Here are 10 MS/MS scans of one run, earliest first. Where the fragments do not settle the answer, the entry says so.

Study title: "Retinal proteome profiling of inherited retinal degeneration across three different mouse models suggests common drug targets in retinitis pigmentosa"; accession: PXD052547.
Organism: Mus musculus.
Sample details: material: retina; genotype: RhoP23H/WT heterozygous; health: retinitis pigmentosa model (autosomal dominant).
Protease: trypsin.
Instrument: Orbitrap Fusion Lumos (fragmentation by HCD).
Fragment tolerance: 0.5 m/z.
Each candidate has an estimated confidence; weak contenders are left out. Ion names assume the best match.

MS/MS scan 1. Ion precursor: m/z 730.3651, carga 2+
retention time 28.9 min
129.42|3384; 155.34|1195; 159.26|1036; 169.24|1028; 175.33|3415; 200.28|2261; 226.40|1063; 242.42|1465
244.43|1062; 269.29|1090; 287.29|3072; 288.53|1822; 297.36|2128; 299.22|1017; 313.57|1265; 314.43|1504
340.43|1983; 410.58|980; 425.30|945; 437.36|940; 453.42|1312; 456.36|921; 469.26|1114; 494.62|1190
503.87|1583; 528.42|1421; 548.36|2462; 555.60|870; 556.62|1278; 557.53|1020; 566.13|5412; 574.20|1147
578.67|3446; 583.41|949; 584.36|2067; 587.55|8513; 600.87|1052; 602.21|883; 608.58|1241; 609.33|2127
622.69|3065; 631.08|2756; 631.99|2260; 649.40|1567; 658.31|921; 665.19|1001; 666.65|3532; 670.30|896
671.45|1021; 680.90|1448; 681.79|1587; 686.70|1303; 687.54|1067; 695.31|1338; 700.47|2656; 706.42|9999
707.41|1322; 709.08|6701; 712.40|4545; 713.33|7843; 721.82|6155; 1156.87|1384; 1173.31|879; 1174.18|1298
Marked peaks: 175.33: y(1) +R; 548.36: y(5); 649.40: y(6) +T; 706.42: y(7) +G; 587.55: y(11)^2+; 631.08: y(12)^2+ +S; 666.65: y(13)^2+ +A; 129.42: b(2) +GA; 200.28: b(3) +A; 287.29: b(4) +S; 583.41: b(7) +PAQ; 269.29: b(4)-18; 437.36: b(6)-18; 721.82: precursor-18^2+; 707.41: y(7) 13C
Proposed peptides:
* GAASPAQK(carb)GTSNATR (prob. 0.80)

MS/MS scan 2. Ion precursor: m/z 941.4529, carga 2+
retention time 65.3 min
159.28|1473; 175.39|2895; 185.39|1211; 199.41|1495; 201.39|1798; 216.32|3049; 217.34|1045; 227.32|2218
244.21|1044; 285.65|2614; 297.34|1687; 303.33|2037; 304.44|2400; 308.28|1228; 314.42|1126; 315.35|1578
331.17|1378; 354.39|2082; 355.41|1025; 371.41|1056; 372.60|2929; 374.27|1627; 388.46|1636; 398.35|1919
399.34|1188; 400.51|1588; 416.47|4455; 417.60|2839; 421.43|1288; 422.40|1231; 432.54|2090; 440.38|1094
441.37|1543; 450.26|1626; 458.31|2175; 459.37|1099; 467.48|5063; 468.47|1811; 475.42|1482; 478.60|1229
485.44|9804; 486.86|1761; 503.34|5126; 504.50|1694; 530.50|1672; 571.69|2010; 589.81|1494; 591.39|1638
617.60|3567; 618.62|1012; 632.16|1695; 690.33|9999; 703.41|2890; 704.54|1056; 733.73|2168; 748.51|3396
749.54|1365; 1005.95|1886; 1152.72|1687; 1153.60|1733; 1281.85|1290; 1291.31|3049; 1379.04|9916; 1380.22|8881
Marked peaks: 175.39: y(1) +R; 304.44: y(2) +E; 530.50: y(4) +LL; 617.60: y(5) +S; 748.51: y(6) +M; 1005.95: y(8) +QE; 1152.72: y(9) +F; 1281.85: y(10) +E; 1379.04: y(11) +P; 690.33: y(11)^2+; 733.73: y(12)^2+ +S; 201.39: b(2) +LS; 315.35: b(3) +N; 416.47: b(4) +T; 503.34: b(5) +S; 400.51: y(3)-17; 297.34: b(3)-18; 398.35: b(4)-18; 485.44: b(5)-18; 388.46: a(4); 475.42: a(5); 504.50: b(5) 13C; 618.62: y(5) 13C; 749.54: y(6) 13C; 1380.22: y(11) 13C
Proposed peptides:
* LSNTSPEFQEMSLLER selected as M+1 (prob. 0.80)

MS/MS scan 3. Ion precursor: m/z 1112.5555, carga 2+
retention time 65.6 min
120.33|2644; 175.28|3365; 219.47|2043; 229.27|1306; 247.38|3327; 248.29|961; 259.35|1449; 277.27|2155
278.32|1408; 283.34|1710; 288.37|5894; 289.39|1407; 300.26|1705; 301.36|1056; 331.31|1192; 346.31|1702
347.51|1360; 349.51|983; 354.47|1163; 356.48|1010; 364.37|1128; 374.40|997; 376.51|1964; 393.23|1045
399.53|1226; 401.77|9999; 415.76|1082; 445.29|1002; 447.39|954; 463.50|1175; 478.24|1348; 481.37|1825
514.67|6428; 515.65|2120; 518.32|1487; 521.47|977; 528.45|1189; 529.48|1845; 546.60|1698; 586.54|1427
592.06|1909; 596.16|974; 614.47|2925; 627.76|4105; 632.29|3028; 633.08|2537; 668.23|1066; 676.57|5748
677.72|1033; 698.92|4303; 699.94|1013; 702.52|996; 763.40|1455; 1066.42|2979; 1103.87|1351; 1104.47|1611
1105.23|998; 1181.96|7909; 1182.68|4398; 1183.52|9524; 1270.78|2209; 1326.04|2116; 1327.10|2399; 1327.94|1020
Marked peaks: 175.28: y(1) +R; 288.37: y(2) +L; 514.67: y(4) +LL; 627.76: y(5) +L; 698.92: y(6) +A; 1181.96: y(11); 1326.04: y(13) +GS; 247.38: b(2) +VF; 376.51: b(3) +E; 463.50: b(4) +S; 546.60: b(5)-18; 219.47: a(2); 120.33: immonium F; 515.65: y(4) 13C; 699.94: y(6) 13C
Proposed peptides:
* VFESTC(cam)SSGSPGSNQALLLLR selected as M+1 (prob. 0.55)
* VFESTC(cam)SSGSPGSNQ(deam)ALLLLR (prob. 0.15)
* VFESTC(cam)SSGSPGSN(deam)QALLLLR (prob. 0.15)
Protein: Leucine-rich PPR motif-containing protein, mitochondrial (Lrpprc, Q6PB66)

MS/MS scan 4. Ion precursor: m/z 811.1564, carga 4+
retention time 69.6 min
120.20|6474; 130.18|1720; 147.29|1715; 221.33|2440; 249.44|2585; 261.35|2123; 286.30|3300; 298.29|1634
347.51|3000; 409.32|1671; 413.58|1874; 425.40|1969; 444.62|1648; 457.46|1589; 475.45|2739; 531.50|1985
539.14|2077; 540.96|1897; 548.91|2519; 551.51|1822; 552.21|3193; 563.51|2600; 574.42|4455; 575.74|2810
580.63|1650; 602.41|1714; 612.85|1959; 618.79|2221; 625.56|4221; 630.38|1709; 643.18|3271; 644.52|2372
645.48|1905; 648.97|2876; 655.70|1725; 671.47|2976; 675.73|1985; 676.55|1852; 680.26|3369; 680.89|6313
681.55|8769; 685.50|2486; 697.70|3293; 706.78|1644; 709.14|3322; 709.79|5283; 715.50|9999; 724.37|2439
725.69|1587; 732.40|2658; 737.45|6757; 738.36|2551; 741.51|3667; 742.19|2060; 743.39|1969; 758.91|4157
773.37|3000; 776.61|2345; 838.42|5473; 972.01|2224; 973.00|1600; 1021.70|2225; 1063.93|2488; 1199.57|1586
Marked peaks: 147.29: y(1) +K; 347.51: y(3) +SL; 475.45: y(4) +Q; 574.42: y(5) +V; 737.45: y(6) +Y; 838.42: y(7) +T; 1199.57: y(10) +TFI; 685.50: y(12)^2+ +AV; 655.70: b(11)^2+; 741.51: b(13)^2+ +TA; 972.01: b(18)^2+; 1021.70: b(19)^2+ +V; 681.55: b(19)^3+; 130.18: y(1)-17; 715.50: b(20)^3+ or a(6); 120.20: immonium F; 738.36: y(6) 13C
Proposed peptides:
* SRQELEQHSVDTASTSDAVTFITYVQSLK selected as M+1 (prob. 0.85)
Mods: none
Formula: C139H222N38O51
Protein: Cytoplasmic dynein 1 heavy chain 1 (Dync1h1, Q9JHU4)

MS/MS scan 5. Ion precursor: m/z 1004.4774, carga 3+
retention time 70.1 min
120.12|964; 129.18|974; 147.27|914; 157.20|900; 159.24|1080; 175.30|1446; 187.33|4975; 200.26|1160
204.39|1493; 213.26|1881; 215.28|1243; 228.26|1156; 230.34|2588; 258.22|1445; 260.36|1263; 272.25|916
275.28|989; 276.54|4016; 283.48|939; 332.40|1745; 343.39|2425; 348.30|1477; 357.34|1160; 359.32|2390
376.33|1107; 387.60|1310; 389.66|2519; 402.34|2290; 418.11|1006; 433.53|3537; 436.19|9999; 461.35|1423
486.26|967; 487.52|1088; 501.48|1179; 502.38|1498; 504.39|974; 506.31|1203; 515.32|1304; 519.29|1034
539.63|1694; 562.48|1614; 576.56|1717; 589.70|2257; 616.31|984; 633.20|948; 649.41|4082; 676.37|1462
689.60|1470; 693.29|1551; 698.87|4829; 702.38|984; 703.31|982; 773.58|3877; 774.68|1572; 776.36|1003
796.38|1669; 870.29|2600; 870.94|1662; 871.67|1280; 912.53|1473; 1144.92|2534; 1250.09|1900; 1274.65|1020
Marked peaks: 175.30: y(1) +R; 276.54: y(2) +T; 389.66: y(3) +I; 589.70: y(5) +SL; 773.58: y(7) +PS; 387.60: y(7)^2+; 870.94: y(8) +P; 436.19: y(8)^2+; 1144.92: y(10) +C(cam)N; 698.87: b(12)^2+; 870.29: b(15)^2+ +ITQ; 501.48: b(4)-18; 502.38: b(4)-17 or y(4); 774.68: y(7) 13C
Proposed peptides:
* EEMQ(deam)DAHVILNDITQEC(cam)NPPSSLITR (prob. 0.35)
* EEMQDAHVILN(deam)DITQEC(cam)NPPSSLITR (prob. 0.25)
* EEMQDAHVILNDITQEC(cam)NPPSSLITR selected as M+1 (prob. 0.10)

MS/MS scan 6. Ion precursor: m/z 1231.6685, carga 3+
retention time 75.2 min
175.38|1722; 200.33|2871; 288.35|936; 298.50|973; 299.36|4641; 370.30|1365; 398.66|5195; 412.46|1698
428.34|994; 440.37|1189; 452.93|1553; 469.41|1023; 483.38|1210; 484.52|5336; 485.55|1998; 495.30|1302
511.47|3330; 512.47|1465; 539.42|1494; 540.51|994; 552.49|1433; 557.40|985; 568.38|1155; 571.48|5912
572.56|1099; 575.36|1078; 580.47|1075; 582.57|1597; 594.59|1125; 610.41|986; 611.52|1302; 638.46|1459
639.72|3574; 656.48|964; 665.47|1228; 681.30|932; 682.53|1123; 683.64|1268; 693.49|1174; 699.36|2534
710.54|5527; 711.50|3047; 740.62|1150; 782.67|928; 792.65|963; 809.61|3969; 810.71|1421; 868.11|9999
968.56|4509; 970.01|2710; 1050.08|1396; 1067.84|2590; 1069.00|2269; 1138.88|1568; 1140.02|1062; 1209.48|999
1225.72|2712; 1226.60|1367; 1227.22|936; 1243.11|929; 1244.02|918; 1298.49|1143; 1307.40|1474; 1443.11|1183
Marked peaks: 175.38: y(1) +R; 288.35: y(2) +L; 484.52: y(4) +PV; 571.48: y(5) +S; 699.36: y(6) +Q; 968.56: y(9) +TPA; 1067.84: y(10) +V; 1138.88: y(11) +A; 1243.11: y(25)^2+; 200.33: b(2) +AQ; 299.36: b(3) +V; 398.66: b(4) +V; 511.47: b(5) +L; 639.72: b(6) +Q; 710.54: b(7) +A; 809.61: b(8) +V; 693.49: b(7)-17; 792.65: b(8)-17; 682.53: y(6)-17 or a(7); 485.55: y(4) 13C; 512.47: b(5) 13C; 572.56: y(5) 13C; 711.50: b(7) 13C; 810.71: b(8) 13C; 1140.02: y(11) 13C
Proposed peptides:
* AQVVLQAVTAVQTANTPLSGTTVSESAVTPAQSPVLR selected as M+1 (prob. 0.60)
* AQVVLQAVTAVQTAN(deam)TPLSGTTVSESAVTPAQSPVLR (prob. 0.15)
* AQVVLQAVTAVQ(deam)TANTPLSGTTVSESAVTPAQSPVLR (prob. 0.10)
Protein: Polypyrimidine tract-binding protein 2 (Ptbp2, Q91Z31)

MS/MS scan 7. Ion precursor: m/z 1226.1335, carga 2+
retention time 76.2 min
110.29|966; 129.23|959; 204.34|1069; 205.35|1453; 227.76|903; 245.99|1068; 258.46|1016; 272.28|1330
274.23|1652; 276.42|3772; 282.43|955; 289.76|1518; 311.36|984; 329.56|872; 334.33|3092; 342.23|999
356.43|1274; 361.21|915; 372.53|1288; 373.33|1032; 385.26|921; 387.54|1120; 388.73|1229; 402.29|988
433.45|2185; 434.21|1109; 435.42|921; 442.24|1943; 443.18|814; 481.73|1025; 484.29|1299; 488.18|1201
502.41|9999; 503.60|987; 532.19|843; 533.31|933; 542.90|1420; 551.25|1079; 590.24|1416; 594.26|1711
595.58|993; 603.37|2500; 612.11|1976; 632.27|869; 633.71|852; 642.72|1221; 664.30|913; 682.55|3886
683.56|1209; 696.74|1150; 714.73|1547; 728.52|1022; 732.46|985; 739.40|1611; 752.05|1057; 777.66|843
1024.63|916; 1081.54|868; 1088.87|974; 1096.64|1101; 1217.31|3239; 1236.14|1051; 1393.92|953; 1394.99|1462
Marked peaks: 276.42: y(2) +EK; 502.41: y(4) +PE; 603.37: y(5) +T; 274.23: b(2) +IC(cam); 402.29: b(3) +K; 682.55: b(11)^2+; 129.23: y(1)-18; 484.29: y(4)-18; 385.26: b(3)-17; 595.58: b(5)-17; 732.46: y(6) or b(6)-17; 110.29: immonium H; 503.60: y(4) 13C
Proposed peptides:
* IC(cam)KPLHELIMQLLEETPEEK selected as M+1 (prob. 0.65)
* IC(cam)KPLHELIMQ(deam)LLEETPEEK (prob. 0.25)
Protein: Platelet-activating factor acetylhydrolase IB subunit alpha2 (Pafah1b2, Q61206)

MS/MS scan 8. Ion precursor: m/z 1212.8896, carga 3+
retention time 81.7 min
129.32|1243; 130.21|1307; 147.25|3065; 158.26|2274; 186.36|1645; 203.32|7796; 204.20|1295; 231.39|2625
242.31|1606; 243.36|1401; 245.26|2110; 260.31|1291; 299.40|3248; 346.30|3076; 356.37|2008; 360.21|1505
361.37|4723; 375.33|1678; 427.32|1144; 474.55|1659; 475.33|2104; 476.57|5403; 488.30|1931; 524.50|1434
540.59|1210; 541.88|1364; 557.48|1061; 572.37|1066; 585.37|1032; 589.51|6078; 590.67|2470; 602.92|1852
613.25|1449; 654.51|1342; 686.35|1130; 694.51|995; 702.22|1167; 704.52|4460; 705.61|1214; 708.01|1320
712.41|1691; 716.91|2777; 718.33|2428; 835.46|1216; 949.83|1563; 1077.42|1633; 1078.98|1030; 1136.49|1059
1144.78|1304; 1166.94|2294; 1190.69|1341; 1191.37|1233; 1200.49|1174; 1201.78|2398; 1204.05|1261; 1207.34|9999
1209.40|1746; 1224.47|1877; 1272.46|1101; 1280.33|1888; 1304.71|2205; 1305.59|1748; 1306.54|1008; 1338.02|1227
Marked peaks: 147.25: y(1) +K; 260.31: y(2) +I; 361.37: y(3) +T; 476.57: y(4) +D; 589.51: y(5) +L; 704.52: y(6) +D; 835.46: y(7) +M; 1190.69: y(10) +LQN; 1304.71: y(11) +N; 1338.02: y(23)^2+; 231.39: b(2) +MV; 346.30: b(3) +D; 475.33: b(4) +E; 718.33: b(6) +DQ; 1166.94: b(20)^2+; 1280.33: b(22)^2+ +NL; 130.21: y(1)-17; 242.31: y(2)-18; 203.32: a(2); 572.37: b(5)-18 or y(5)-17; 590.67: y(5) 13C; 705.61: y(6) 13C; 1305.59: y(11) 13C
Proposed peptides:
* MVDEDQDEEEEKDSILGQLQNLQNMDLDTIK selected as M+1 (prob. 0.30)
* MVDEDQDEEEEKDSILGQ(deam)LQNLQNMDLDTIK (prob. 0.25)
* MVDEDQDEEEEKDSILGQLQ(deam)NLQNMDLDTIK (prob. 0.10)
* MVDEDQDEEEEKDSILGQLQN(deam)LQNMDLDTIK (prob. 0.10)

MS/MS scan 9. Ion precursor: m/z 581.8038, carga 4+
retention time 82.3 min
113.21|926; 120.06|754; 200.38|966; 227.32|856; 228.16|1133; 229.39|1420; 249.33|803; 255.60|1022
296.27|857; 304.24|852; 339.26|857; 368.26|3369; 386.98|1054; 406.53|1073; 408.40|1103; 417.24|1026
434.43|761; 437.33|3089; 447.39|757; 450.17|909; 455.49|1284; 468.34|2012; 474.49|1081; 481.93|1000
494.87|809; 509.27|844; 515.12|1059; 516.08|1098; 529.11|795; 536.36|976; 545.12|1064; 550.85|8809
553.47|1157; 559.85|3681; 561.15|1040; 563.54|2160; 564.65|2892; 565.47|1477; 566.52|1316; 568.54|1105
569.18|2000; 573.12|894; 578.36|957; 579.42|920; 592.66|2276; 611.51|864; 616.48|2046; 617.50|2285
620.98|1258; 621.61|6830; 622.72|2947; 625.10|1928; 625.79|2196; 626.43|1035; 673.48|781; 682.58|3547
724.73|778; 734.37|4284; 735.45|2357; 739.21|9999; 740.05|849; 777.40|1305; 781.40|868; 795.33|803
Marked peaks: 437.33: y(3) +VYR; 621.61: y(5) +AL; 734.37: y(6) +L; 509.27: b(10)^2+; 559.85: b(11)^2+ +T; 795.33: b(15)^2+; 228.16: b(3)-18; 550.85: b(11)-18^2+; 739.21: y(13)^2+ or b(14)^2+; 622.72: y(5) 13C; 735.45: y(6) 13C
Proposed peptides:
* TSGHDHPDVATMLNILALVYR selected as M+1 (prob. 0.85)
Mods: none
Formula: C102H163N29O31S

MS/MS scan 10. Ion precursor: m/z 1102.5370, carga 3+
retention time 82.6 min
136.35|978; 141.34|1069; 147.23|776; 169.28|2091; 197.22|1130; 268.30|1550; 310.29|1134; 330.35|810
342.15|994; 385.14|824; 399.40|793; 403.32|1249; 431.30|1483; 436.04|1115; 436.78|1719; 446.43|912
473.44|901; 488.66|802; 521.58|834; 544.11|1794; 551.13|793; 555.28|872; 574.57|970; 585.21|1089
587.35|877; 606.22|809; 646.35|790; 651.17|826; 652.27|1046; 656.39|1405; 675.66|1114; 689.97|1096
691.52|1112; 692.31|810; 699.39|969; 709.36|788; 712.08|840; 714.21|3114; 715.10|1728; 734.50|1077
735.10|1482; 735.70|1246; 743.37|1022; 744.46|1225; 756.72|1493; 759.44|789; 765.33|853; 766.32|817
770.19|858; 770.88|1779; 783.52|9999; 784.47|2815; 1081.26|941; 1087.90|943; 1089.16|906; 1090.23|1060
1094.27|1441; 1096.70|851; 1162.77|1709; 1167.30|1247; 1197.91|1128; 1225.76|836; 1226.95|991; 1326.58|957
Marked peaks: 551.13: y(5); 735.10: y(14)^2+; 783.52: y(15)^2+ +P; 169.28: b(2) +AP; 268.30: b(3) +V; 431.30: b(4) +Y; 691.52: b(6) +LF; 714.21: b(12)^2+; 1162.77: b(20)^2+; 136.35: immonium Y
Proposed peptides:
* APVYLFEQVQHNLLSPPFGWASGSQDSSSR selected as M+1 (prob. 0.50)
* APVYLFEQVQHN(deam)LLSPPFGWASGSQDSSSR (prob. 0.15)
* APVYLFEQVQ(deam)HNLLSPPFGWASGSQDSSSR (prob. 0.10)
* APVYLFEQ(deam)VQHNLLSPPFGWASGSQDSSSR (prob. 0.10)
Protein: E3 ubiquitin-protein ligase UBR4 (Ubr4, A2AN08)